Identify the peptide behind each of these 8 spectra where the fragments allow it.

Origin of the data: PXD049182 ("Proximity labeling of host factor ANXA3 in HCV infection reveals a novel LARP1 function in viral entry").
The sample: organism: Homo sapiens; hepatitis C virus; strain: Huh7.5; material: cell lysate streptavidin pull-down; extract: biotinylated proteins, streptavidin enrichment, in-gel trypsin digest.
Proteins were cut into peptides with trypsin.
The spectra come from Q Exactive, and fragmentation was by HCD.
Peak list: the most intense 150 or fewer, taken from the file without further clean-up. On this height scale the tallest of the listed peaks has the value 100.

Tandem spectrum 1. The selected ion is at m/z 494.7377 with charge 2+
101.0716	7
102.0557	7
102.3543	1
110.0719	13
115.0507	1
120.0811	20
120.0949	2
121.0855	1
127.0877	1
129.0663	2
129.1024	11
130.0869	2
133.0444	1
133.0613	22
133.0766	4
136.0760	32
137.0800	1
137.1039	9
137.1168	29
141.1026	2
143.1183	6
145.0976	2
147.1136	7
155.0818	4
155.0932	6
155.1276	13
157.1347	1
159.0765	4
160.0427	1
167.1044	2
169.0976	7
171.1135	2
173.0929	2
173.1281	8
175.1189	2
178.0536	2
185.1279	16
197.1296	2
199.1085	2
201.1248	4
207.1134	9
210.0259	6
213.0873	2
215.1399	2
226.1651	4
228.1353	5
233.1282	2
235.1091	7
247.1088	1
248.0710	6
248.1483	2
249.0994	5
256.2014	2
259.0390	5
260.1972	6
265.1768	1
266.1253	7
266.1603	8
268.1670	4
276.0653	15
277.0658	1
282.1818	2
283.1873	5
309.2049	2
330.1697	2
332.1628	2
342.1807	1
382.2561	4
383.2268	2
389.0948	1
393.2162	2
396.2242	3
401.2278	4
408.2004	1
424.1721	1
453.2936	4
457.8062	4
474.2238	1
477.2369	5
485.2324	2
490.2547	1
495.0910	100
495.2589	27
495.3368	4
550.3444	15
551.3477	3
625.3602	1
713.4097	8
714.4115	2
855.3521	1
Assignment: DC(+57.02)YPAVQK(+8.01)
Reliability: confident, 99%
Backbone bonds with an ion: 6 of 7
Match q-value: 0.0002
Neutral mass: 987.461 Da
Stretches of unproven order: D1-C2
Peak identities: {"155.1276": "y1", "283.1873": "y2", "382.2561": "y3", "453.2936": "y4", "550.3444": "y5", "713.4097": "y6", "276.0653": "b2", "137.1168": "y1-H2O", "265.1768": "y2-H2O", "266.1603": "y2-NH3", "248.0710": "a2", "268.1670": "int PAV", "332.1628": "int YPA", "396.2242": "int PAVQ", "101.0716": "immonium Q", "133.0444": "immonium C(cam)", "136.0760": "immonium Y", "137.0800": "immonium Y M+1", "277.0658": "b2 M+1", "551.3477": "y5 M+1", "714.4115": "y6 M+1"}

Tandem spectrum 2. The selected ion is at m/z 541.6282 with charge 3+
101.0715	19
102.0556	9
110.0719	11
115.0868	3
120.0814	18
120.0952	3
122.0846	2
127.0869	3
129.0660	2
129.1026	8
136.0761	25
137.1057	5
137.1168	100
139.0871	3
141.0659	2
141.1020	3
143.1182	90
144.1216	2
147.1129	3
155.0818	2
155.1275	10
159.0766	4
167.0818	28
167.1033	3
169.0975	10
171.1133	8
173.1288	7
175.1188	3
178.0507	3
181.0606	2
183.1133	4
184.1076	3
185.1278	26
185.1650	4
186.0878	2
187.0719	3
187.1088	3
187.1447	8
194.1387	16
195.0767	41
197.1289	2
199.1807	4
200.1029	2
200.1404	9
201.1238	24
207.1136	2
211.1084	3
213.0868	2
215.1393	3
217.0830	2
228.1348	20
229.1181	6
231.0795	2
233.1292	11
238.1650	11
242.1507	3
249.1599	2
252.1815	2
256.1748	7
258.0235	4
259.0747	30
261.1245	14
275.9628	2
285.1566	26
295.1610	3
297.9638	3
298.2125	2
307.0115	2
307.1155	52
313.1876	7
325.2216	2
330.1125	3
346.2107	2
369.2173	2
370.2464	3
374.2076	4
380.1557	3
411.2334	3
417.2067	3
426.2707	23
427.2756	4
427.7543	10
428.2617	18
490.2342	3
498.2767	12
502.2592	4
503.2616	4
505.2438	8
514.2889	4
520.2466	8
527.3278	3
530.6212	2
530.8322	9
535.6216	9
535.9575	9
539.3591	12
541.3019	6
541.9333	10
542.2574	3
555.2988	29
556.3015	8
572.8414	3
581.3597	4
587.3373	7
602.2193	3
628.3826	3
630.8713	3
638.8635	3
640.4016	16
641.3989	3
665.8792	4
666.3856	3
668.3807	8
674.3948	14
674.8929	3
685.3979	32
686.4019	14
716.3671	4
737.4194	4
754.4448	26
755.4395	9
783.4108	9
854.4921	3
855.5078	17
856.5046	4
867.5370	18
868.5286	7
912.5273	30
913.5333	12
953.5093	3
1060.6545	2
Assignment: QM(+15.99)ADTGK(+8.01)LNTLLQR(+10.01)
Reliability: confident, 99%
Backbone bonds with an ion: 11 of 13
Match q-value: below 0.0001
Neutral mass: 1621.863 Da
Stretches of unproven order: Q1-M2, G6-K7
Peak identities: {"185.1278": "y1", "313.1876": "y2", "426.2707": "y3", "539.3591": "y4", "640.4016": "y5", "754.4448": "y6", "867.5370": "y7", "1060.6545": "y9", "530.8322": "y9(2+)", "581.3597": "y10(2+)", "638.8635": "y11(2+)", "674.3948": "y12(2+)", "737.4194": "y6-NH3", "369.2173": "y6-NH3(2+)", "572.8414": "y10-NH3(2+)", "665.8792": "y12-NH3(2+)", "259.0747": "b2-NH3", "330.1125": "b3-NH3", "602.2193": "b6-H2O", "101.0715": "a1", "535.6216": "prec-H2O(3+)", "427.2756": "y3 M+1", "535.9575": "prec-H2O(3+) M+1", "641.3989": "y5 M+1", "666.3856": "y12-NH3(2+) M+1", "674.8929": "y12(2+) M+1"}

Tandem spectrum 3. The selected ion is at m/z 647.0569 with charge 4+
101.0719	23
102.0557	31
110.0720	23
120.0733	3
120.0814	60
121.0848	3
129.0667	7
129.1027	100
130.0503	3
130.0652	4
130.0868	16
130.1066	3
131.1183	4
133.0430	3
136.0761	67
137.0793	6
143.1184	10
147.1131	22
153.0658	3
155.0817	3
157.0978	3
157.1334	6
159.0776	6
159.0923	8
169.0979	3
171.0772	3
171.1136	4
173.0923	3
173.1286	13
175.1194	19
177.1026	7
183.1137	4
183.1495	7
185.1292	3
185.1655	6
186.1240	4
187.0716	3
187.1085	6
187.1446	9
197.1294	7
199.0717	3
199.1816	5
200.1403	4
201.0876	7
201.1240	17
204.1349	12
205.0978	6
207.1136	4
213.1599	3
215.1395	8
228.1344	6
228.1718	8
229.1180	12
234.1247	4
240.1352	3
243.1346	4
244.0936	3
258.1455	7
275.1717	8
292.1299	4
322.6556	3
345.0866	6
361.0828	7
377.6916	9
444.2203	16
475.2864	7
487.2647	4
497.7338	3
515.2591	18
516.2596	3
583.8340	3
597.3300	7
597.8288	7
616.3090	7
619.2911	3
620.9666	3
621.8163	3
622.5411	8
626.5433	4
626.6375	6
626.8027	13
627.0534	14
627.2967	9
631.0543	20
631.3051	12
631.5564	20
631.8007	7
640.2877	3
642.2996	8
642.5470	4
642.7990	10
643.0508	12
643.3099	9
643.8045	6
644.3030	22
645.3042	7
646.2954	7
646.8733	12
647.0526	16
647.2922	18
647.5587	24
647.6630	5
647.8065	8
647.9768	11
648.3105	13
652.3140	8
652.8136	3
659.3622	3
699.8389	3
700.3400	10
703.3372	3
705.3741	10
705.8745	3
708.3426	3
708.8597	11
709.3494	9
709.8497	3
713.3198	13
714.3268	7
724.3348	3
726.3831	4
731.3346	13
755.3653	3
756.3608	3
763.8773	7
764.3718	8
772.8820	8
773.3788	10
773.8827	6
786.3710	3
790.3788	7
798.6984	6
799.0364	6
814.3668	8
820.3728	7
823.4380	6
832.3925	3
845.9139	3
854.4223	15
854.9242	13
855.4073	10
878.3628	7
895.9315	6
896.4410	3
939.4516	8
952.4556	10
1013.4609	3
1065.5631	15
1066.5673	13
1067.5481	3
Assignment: SRAEAESM(+15.99)YQIKYEELQSLAGK with a potassium ion in place of a proton (+37.956 Da) (unlocalised)
Reliability: fairly confident, 90%
Neutral mass: 2584.198 Da
Peak identities: {"147.1131": "y1", "204.1349": "y2", "275.1717": "y3", "475.2864": "y5", "652.3140": "y11(2+)", "708.8597": "y12(2+)", "772.8820": "y13(2+)", "854.4223": "y14(2+)", "444.2203": "b4", "515.2591": "b5", "644.3030": "b6", "322.6556": "b6(2+)", "731.3346": "b7", "878.3628": "b8", "129.1027": "y1-H2O", "130.0868": "y1-NH3", "186.1240": "y2-H2O", "187.1085": "y2-NH3", "258.1455": "y3-NH3", "497.7338": "y9-H2O(2+)", "643.3099": "y11-H2O(2+)", "700.3400": "y12-NH3(2+)", "763.8773": "y13-H2O(2+)", "764.3718": "y13-NH3(2+)", "845.9139": "y14-NH3(2+)", "713.3198": "b7-H2O", "814.3668": "b8-CH4SO", "487.2647": "a5", "616.3090": "a6", "703.3372": "a7", "631.0543": "prec-CH4SO(4+)", "642.5470": "prec-H2O(4+)", "642.7990": "prec-NH3(4+)", "647.0526": "prec(4+)", "101.0719": "immonium Q", "102.0557": "immonium E", "136.0761": "immonium Y", "137.0793": "immonium Y M+1", "516.2596": "b5 M+1", "631.3051": "prec-CH4SO(4+) M+1", "631.5564": "prec-CH4SO(4+) M+2", "643.0508": "prec-NH3(4+) M+1", "645.3042": "b6 M+1", "652.8136": "y11(2+) M+1", "714.3268": "b7-H2O M+1", "773.3788": "y13(2+) M+1", "773.8827": "y13(2+) M+2", "854.9242": "y14(2+) M+1"}

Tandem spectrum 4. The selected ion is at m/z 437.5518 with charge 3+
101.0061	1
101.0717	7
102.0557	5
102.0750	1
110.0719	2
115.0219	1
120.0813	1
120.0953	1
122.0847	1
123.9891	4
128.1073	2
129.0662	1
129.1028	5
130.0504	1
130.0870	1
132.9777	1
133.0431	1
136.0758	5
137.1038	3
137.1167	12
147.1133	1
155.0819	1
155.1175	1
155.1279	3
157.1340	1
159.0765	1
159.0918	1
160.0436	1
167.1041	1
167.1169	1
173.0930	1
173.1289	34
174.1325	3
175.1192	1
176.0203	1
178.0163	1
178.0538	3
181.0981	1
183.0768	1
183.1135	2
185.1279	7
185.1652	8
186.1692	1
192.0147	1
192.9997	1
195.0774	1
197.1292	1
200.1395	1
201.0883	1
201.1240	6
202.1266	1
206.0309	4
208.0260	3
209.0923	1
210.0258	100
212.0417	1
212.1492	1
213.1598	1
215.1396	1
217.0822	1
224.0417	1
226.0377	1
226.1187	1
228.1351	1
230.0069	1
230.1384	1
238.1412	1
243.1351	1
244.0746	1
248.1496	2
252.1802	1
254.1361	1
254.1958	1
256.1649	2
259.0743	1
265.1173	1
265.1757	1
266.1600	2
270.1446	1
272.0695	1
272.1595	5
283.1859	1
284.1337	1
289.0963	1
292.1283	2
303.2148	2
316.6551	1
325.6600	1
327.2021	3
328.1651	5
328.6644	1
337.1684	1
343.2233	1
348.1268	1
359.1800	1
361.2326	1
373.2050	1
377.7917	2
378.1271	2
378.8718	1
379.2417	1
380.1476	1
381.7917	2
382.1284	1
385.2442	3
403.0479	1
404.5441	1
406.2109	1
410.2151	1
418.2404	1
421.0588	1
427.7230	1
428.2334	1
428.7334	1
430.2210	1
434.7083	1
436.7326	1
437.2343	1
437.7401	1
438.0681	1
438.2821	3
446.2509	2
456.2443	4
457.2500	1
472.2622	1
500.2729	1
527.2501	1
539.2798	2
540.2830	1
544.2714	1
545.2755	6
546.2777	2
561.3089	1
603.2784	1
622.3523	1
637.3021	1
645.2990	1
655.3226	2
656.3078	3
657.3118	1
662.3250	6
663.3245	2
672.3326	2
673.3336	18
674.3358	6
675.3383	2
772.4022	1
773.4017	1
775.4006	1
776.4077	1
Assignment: EK(+8.01)LEAEM(+15.99)EAAR(+10.01)
Reliability: tentative, 60%
Neutral mass: 1309.634 Da
Peak identities: {"185.1279": "y1", "256.1649": "y2", "327.2021": "y3", "456.2443": "y4", "603.2784": "y5", "266.1600": "b2", "379.2417": "b3", "167.1169": "y1-H2O", "539.2798": "y5-CH4SO", "248.1496": "b2-H2O", "361.2326": "b3-H2O", "561.3089": "b5-H2O", "102.0557": "a1", "457.2500": "y4 M+1", "540.2830": "y5-CH4SO M+1"}

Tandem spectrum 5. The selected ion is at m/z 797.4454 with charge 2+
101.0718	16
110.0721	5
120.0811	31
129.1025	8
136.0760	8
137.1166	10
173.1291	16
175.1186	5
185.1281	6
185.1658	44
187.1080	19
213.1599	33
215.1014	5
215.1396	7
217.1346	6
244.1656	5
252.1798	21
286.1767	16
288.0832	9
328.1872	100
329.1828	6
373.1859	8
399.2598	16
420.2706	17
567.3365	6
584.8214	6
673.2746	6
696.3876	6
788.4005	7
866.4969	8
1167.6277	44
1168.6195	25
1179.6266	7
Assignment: LVDVPFQVEFPAPK(+8.01)
Reliability: confident, 99%
Backbone bonds with an ion: 7 of 13
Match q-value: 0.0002
Neutral mass: 1592.876 Da
Stretches of unproven order: L1-V2, P5-V8, P11-A12, P13-K14
Peak identities: {"252.1798": "y2", "420.2706": "y4", "567.3365": "y5", "696.3876": "y6", "1167.6277": "y10", "213.1599": "b2", "328.1872": "b3", "137.1166": "y1-H2O", "185.1658": "a2", "187.1080": "int VD-CO", "215.1014": "int VD", "373.1859": "int PFQ", "101.0718": "immonium Q", "120.0811": "immonium F"}

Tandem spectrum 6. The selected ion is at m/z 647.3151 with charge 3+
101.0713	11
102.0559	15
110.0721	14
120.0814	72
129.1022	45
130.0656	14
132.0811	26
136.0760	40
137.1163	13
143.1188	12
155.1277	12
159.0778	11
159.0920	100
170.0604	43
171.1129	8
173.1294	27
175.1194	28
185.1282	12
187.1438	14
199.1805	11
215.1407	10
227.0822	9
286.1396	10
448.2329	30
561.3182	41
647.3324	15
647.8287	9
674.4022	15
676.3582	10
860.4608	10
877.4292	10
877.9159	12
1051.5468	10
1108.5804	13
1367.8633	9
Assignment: WGTDEDKFTE(+57.02)ILC(+57.02)LR
Reliability: leaning, 70%
Neutral mass: 1938.923 Da
Peak identities: {"175.1194": "y1", "448.2329": "y3", "561.3182": "y4", "674.4022": "y5", "860.4608": "y6", "1108.5804": "y8", "676.3582": "y10(2+)", "877.4292": "y14(2+)", "159.0778": "int GT", "102.0559": "immonium E", "120.0814": "immonium F", "159.0920": "immonium W"}

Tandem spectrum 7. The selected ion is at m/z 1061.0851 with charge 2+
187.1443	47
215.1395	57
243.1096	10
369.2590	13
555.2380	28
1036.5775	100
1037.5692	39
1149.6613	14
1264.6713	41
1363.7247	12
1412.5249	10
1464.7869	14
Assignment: TILSNQTVDIPENVDITLK(+8.01)
Reliability: fairly confident, 90%
Backbone bonds with an ion: 4 of 18
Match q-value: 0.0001
Neutral mass: 2120.156 Da
Stretches of unproven order: T1-I2, L3-D9, P11-I16, T17-K19
Peak identities: {"369.2590": "y3", "1036.5775": "y9", "1149.6613": "y10", "215.1395": "b2", "187.1443": "a2", "243.1096": "int NQ", "555.2380": "int PENVD"}

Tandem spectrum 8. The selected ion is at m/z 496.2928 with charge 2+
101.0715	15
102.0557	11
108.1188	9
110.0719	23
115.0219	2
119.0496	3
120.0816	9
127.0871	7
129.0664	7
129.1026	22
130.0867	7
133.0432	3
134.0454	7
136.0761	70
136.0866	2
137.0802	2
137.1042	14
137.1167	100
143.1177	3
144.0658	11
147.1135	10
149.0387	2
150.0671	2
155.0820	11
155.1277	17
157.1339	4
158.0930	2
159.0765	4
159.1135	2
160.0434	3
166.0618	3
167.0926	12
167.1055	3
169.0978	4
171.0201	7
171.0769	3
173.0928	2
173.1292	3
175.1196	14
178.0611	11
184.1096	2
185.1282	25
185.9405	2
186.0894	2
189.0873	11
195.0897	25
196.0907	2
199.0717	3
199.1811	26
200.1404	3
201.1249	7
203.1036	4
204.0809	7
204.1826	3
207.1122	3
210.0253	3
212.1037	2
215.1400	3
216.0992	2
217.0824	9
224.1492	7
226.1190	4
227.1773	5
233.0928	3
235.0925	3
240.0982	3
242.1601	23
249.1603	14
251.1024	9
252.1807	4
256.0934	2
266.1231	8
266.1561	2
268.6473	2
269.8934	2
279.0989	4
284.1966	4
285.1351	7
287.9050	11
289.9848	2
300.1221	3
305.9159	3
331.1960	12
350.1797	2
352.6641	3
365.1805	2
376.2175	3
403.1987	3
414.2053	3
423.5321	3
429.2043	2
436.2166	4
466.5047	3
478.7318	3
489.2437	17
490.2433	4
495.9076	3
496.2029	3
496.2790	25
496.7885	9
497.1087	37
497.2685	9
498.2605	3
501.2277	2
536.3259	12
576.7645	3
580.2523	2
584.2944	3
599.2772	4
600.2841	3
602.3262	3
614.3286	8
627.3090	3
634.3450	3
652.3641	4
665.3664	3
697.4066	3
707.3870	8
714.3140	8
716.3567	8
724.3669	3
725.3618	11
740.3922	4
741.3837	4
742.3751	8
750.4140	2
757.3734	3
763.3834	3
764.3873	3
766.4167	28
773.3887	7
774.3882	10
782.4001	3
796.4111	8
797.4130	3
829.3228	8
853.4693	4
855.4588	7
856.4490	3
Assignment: K(+8.01)IQSLGDSK(+8.01)
Reliability: fairly confident, 85%
Backbone bonds with an ion: 6 of 8
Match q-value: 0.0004
Neutral mass: 990.571 Da
Stretches of unproven order: S4-L5, G6-D7
Peak identities: {"155.1277": "y1", "242.1601": "y2", "414.2053": "y4", "614.3286": "y6", "742.3751": "y7", "855.4588": "y8", "750.4140": "b7", "137.1167": "y1-H2O", "224.1492": "y2-H2O", "724.3669": "y7-H2O", "725.3618": "y7-NH3", "101.0715": "immonium Q"}